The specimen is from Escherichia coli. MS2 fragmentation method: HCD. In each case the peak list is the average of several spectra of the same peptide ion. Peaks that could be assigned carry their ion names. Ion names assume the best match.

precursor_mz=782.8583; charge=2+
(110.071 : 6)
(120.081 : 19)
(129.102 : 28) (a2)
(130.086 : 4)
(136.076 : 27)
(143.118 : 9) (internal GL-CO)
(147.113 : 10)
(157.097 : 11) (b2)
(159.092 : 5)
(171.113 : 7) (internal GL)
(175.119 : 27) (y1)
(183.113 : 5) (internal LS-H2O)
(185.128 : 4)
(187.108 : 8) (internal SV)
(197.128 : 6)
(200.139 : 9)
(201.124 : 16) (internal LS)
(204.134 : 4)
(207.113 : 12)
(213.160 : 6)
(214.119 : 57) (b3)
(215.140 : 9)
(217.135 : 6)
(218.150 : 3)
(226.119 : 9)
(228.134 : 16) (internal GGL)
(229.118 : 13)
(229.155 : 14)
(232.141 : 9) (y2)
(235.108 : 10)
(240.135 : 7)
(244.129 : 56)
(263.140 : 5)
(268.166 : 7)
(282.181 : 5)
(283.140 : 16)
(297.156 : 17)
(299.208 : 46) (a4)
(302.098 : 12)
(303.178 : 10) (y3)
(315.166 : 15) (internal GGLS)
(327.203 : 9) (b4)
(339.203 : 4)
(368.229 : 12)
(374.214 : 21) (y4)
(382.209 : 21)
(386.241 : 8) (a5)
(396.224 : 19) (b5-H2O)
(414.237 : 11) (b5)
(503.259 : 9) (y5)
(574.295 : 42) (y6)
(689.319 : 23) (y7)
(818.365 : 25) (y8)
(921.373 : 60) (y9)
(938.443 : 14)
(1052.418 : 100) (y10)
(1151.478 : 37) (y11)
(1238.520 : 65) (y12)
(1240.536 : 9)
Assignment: VGGLSVMCEDAEAAGR (confidence 99%)
Modifications: none
Chemical formula: C62H105N19O24S2
Calculated monoisotopic mass: 1563.7021 Da
Share of listed intensity explained: 66%
From protein: Aromatic-amino-acid aminotransferase (tyrB, P04693)
Residues the ladder does not order: V1-G2